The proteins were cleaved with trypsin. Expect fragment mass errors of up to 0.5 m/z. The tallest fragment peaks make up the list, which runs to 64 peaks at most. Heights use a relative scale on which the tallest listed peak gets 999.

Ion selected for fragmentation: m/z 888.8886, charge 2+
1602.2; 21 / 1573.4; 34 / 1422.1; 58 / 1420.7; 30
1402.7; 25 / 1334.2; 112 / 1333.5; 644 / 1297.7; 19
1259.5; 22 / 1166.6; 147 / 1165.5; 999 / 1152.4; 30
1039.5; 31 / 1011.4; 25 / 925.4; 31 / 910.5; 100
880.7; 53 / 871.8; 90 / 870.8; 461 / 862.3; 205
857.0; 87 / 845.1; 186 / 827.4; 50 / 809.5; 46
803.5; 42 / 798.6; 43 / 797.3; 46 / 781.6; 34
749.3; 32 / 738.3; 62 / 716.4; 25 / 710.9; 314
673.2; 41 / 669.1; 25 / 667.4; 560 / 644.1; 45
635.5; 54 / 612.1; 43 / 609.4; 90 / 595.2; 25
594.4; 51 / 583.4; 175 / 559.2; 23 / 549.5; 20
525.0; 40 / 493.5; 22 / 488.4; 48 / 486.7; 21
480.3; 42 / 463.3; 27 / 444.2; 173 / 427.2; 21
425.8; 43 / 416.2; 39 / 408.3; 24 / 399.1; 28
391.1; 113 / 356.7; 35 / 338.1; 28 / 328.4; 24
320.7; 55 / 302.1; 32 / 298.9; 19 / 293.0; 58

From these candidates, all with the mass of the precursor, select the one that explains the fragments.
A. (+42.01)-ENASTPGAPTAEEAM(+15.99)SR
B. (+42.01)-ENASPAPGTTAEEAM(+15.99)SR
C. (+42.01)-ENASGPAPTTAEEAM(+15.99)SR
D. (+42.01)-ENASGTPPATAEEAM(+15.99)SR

Answer B: (+42.01)-ENASPAPGTTAEEAM(+15.99)SR. Series b and y, matched ions: 15 for A, 19 for B, 17 for C and 15 for D.

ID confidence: probable
Peak assignments: 480.3 = y4+, 609.4 = y5+, 738.3 = y6+, 809.5 = y7+, 910.5 = y8+, 1165.5 = y11+, 583.4 = y11++, 1333.5 = y13+, 667.4 = y13++, 1420.7 = y14+, 710.9 = y14++, 803.5 = y16++, 444.2 = b4+, 612.1 = b6+, 1039.5 = b11+, 1297.7 = b13+, 391.1 = y3-H2O+, 463.3 = y4-NH3+, 1402.7 = y14-H2O+, 427.2 = b4-NH3+, 594.4 = b6-H2O+, 749.3 = b8-NH3+, 416.2 = a4+, 1166.6 = y11+ isotope